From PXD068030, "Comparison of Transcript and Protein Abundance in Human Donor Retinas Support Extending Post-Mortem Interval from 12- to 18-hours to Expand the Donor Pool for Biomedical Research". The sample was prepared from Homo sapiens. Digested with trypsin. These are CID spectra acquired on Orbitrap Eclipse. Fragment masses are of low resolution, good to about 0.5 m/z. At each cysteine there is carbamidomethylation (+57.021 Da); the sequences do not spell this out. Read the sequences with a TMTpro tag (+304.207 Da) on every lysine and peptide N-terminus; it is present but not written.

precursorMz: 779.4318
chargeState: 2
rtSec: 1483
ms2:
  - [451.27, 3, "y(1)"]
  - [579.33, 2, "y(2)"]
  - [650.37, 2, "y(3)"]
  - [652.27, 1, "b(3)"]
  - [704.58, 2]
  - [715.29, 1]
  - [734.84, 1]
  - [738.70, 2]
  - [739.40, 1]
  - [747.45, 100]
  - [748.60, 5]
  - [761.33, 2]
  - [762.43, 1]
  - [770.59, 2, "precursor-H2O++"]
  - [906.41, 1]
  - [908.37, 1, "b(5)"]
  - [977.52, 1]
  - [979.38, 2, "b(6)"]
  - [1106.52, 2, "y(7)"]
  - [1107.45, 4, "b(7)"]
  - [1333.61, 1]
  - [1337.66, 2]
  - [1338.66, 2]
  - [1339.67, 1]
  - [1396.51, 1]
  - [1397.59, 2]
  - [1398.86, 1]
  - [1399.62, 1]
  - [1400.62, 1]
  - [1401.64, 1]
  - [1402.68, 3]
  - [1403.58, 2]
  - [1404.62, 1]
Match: M[+15.9949]EAQQAQK (highly likely)
Modifications: oxidation on M1 | Molecular formula: C53[13C]14H114N14[15N]4O21S | Matched intensity: 12% | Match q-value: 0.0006 | From protein: A-kinase anchor protein 12 (AKAP12, Q02952) | Protein's organism: Homo sapiens | Precursor neutral mass: 1556.849 Da